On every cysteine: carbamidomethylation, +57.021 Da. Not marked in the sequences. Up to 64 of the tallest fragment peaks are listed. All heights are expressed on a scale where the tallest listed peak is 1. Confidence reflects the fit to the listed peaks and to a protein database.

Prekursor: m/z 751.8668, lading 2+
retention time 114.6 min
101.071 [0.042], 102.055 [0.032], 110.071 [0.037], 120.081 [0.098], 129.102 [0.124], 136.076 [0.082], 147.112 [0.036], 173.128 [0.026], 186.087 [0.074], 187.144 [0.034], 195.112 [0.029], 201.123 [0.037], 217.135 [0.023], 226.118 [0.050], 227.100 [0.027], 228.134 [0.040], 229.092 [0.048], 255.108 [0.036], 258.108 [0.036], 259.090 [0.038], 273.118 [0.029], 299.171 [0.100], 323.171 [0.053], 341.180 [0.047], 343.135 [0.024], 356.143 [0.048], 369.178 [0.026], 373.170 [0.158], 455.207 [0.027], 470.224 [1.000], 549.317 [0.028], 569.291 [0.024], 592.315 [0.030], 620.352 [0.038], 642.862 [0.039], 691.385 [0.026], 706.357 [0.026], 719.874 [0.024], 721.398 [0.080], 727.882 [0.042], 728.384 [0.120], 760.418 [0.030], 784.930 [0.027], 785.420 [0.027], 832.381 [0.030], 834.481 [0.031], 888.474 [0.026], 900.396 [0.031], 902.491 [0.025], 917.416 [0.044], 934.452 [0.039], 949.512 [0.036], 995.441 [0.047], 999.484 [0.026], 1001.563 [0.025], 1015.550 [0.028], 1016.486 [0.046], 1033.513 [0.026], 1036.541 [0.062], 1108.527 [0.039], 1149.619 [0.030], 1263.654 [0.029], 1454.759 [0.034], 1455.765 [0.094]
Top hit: NNNPFSFLVPPQE (0.90)
PTMs: none | Formula: C69H99N17O21 | Calculated monoisotopic mass: 1501.7201 Da | Precursor error: -0.7 ppm | Explained intensity: 49% | Cleavages seen: 5 of 12 | Cleavage: one end was not made by the enzyme
What each peak is:
101.071 [0.042] [imm. Q], 102.055 [0.032] [imm. E], 110.071 [0.037] [?], 120.081 [0.098] [imm. F], 129.102 [0.124] [?], 136.076 [0.082] [?], 147.112 [0.036] [?], 173.128 [0.026] [?], 186.087 [0.074] [?], 187.144 [0.034] [?], 195.112 [0.029] [int. PP], 201.123 [0.037] [?], 217.135 [0.023] [?], 226.118 [0.050] [int. PQ], 227.100 [0.027] [?], 228.134 [0.040] [?], 229.092 [0.048] [b2], 255.108 [0.036] [?], 258.108 [0.036] [y2-H2O], 259.090 [0.038] [y2-NH3], 273.118 [0.029] [?], 299.171 [0.100] [?], 323.171 [0.053] [int. PPQ], 341.180 [0.047] [?], 343.135 [0.024] [b3], 356.143 [0.048] [y3-NH3], 369.178 [0.026] [?], 373.170 [0.158] [y3], 455.207 [0.027] [?], 470.224 [1.000] [y4], 549.317 [0.028] [?], 569.291 [0.024] [y5], 592.315 [0.030] [int. PFSFL], 620.352 [0.038] [?], 642.862 [0.039] [?], 691.385 [0.026] [int. PFSFLV], 706.357 [0.026] [?], 719.874 [0.024] [?], 721.398 [0.080] [?], 727.882 [0.042] [?], 728.384 [0.120] [?], 760.418 [0.030] [?], 784.930 [0.027] [?], 785.420 [0.027] [?], 832.381 [0.030] [?], 834.481 [0.031] [?], 888.474 [0.026] [?], 900.396 [0.031] [?], 902.491 [0.025] [?], 917.416 [0.044] [b8-NH3], 934.452 [0.039] [?], 949.512 [0.036] [?], 995.441 [0.047] [?], 999.484 [0.026] [?], 1001.563 [0.025] [?], 1015.550 [0.028] [?], 1016.486 [0.046] [b9-NH3], 1033.513 [0.026] [b9], 1036.541 [0.062] [?], 1108.527 [0.039] [?], 1149.619 [0.030] [?], 1263.654 [0.029] [?], 1454.759 [0.034] [?], 1455.765 [0.094] [?]

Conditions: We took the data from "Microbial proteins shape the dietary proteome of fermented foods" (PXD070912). Recorded for this sample: material: tempeh; extract: SDS lysate, S-Trap tryptic peptides. The protein sample was treated with trypsin for digestion. The fragmentation method was HCD, and the measurements were made on Orbitrap Exploris 480.